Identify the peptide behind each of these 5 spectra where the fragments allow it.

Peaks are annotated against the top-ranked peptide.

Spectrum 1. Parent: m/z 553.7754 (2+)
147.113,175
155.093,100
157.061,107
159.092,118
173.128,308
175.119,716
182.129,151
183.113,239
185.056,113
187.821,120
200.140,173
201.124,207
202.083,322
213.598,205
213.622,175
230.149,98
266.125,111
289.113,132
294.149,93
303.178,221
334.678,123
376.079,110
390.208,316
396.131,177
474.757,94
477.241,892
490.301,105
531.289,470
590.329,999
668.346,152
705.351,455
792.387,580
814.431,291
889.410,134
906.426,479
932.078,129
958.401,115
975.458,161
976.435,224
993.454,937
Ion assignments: 590.33 [y6]; 993.45 [y10]; 477.24 [y5]; 175.12 [y1]; 792.39 [y8]; 906.43 [y9]; 705.35 [y7]; 202.08 [internal SN]; 390.21 [y4]; 173.13 [a2]; 183.11 [b2-H2O]; 976.44 [y10-NH3]; 201.12 [b2]; 975.46 [y10-H2O]; 889.41 [y9-NH3]; 289.11 [internal SNS]
Shortlist:
- ISNSDLSGSAR	99%
Calculated monoisotopic mass: 1105.5364 Da
Mass error: -0.1 ppm
Share of listed intensity explained: 66%
Source protein: Homeobox protein cut-like 1 (CUX1, P39880)
Protein positions: 401-411

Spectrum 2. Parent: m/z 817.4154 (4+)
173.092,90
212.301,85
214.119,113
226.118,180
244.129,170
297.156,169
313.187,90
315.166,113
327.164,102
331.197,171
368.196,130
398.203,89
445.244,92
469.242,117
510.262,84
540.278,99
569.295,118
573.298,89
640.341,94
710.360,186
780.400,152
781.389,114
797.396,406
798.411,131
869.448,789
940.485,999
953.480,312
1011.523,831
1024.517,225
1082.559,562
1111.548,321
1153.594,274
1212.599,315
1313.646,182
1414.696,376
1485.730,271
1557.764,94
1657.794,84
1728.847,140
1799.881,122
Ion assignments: 940.49 [b10]; 1011.52 [b11]; 869.45 [b9]; 1082.56 [b12]; 797.40 [y7]; 1414.70 [y14]; 1111.55 [y11]; 1212.60 [y12]; 953.48 [y9]; 1153.59 [b13]; 1485.73 [y15]; 1024.52 [y10]; 710.36 [y6]; 1313.65 [y13]; 226.12 [internal AAT-H2O]; 331.20 [y3]; 244.13 [internal AAT]; 780.40 [b8-H2O]; 1728.85 [y18]; 798.41 [b8]; 1799.88 [y19]; 781.39 [b8-NH3]; 214.12 [y4-H2O 2+]; 315.17 [internal AAAT]; 640.34 [b6]; 445.24 [y4]; 313.19 [b3]; 173.09 [internal AT]; 573.30 [y5]
Shortlist:
- LAQQQASAAAAAAAATAAATAATTTSAGVSHQNPSK	99%
Calculated monoisotopic mass: 3265.6287 Da
Mass error: +1.2 ppm
Share of listed intensity explained: 87%
Source protein: F-box-like/WD repeat-containing protein TBL1X (TBL1X, O60907)
Protein positions: 154-189

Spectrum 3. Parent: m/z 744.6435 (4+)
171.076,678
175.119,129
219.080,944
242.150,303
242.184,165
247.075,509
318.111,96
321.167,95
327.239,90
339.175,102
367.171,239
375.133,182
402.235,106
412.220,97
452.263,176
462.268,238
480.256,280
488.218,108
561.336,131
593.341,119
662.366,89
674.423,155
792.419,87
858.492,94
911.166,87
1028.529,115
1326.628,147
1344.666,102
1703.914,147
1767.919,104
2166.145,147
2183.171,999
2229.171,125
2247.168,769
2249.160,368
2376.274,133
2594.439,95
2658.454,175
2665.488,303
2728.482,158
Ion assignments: 480.26 [b5]; 367.17 [b4]; 462.27 [y4]; 452.26 [a5]; 674.42 [y6]; 561.34 [y5]; 175.12 [y1]; 593.34 [b6]; 339.18 [a4]
Shortlist:
- AGTHILCIKDM[Oxidation]AGLLKPTACTM[Oxidation]LVSSLR	90%
Calculated monoisotopic mass: 2974.5476 Da
Mass error: -0.9 ppm
Share of listed intensity explained: 17%
Source protein: Pyruvate carboxylase, mitochondrial (PC, P11498)
Protein positions: 733-760

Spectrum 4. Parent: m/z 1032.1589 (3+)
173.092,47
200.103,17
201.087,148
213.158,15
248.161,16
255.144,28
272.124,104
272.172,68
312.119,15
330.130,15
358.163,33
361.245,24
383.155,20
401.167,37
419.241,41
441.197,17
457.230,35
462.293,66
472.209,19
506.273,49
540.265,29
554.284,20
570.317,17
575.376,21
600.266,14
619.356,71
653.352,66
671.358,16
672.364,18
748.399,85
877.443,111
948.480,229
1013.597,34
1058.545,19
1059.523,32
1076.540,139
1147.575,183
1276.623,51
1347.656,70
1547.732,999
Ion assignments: none
Shortlist: unknown

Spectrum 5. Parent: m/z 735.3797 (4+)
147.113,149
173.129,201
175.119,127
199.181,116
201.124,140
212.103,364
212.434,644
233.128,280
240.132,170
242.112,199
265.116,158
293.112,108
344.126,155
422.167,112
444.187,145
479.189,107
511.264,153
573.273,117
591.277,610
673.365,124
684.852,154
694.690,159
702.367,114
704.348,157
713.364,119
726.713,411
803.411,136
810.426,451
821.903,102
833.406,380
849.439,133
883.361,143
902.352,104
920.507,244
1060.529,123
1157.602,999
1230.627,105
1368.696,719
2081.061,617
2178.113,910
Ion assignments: 1157.60 [y10]; 2178.11 [y19]; 1368.70 [y12]; 2081.06 [y18]; 726.71 [y19 3+]; 212.10 [internal PN]; 173.13 [internal VT-CO]; 242.11 [b3]; 684.85 [y12 2+]; 444.19 [b5-H2O]; 201.12 [internal VT]; 803.41 [y6]; 175.12 [y1]; 673.37 [internal PPDLLH]; 702.37 [y5]; 1230.63 [y22-NH3 2+]; 821.90 [y14 2+]
Shortlist:
- SGPYGVTVPPDLLHHPNPGSITHLNYR	90%
Calculated monoisotopic mass: 2937.4886 Da
Mass error: +0.4 ppm
Share of listed intensity explained: 53%
Source protein: Mediator of RNA polymerase II transcription subunit 12 (MED12, Q93074)
Protein positions: 1809-1835

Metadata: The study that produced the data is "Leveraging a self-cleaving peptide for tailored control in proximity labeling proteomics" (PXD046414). Derived from Homo sapiens. Enzymatic digestion was performed using trypsin. Instrument of acquisition: Q Exactive HF. Charge deconvolution was applied to those fragments whose charge was readable.